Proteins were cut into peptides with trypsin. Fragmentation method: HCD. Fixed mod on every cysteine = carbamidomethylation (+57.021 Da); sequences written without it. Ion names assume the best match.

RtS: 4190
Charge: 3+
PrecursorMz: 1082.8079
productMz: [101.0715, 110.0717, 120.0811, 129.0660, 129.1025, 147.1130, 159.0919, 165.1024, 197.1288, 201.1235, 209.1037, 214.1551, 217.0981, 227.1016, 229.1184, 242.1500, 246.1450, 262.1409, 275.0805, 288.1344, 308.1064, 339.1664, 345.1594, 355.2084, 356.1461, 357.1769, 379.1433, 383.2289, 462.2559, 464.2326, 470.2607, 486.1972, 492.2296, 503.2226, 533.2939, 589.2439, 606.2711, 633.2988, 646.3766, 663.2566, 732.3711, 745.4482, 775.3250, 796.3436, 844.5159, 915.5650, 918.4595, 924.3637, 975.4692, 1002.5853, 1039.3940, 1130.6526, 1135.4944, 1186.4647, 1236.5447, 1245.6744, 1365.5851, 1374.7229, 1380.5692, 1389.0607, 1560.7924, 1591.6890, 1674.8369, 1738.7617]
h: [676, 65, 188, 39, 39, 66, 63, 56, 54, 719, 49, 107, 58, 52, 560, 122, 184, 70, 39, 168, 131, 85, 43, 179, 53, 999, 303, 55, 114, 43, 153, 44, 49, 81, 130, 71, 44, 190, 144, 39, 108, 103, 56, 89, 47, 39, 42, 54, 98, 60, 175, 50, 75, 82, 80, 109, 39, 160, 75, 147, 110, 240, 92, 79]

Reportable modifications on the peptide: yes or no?
The answer is no.

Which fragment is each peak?
101.07 -> immonium Q, 110.07 -> immonium H, 120.08 -> immonium F, 129.10 -> y1-18, 147.11 -> y1, 159.09 -> immonium W, 201.12 -> a2, 209.10 -> HA internal, 214.16 -> LQ-28 internal, 227.10 -> PE internal, 229.12 -> b2, 242.15 -> LQ internal, 275.08 -> NC internal, 339.17 -> b3-18, 355.21 -> y3, 356.15 -> PEE internal, 357.18 -> b3, 470.26 -> b4, 503.22 -> PSGFN internal, 633.30 -> y5, 663.26 -> PSGFNC internal, 732.37 -> y6, 796.34 -> y13^2, 918.46 -> y7, 975.47 -> y8, 1135.49 -> y9, 1186.46 -> y19-17^2, 1236.54 -> y10, 1365.59 -> y11, 1380.57 -> y23-17^2, 1389.06 -> y23^2, 1591.69 -> y13, 1738.76 -> y14

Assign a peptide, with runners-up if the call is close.
DLQLPSGFNCNFDFPEETCGWVYDHAK
Match confidence: 99%
Next best: -

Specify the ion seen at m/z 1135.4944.
What appears at m/z 1135.4944 is y9, namely the last 9 residues (CGWVYDHAK), charge 1+.

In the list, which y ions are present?
y1, y3, y5, y6, y7, y8, y9, y10, y11, y13, y14 and y23.